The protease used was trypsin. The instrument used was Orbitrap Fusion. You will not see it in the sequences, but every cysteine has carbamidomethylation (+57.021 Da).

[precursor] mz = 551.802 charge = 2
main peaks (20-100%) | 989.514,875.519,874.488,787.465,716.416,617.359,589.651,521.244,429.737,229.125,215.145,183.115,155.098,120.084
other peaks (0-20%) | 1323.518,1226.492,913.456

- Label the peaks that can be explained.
  617.359 y5, 716.416 y6 +V, 787.465 y7 +A, 874.488 y8 +S, 989.514 y9 +D

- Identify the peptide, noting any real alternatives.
  LDSAVEEVIK (99%)

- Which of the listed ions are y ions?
  y5, y6, y7, y8 and y9.

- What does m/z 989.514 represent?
  m/z 989.514, ion y9, the last 9 residues (DSAVEEVIK), charge 1+.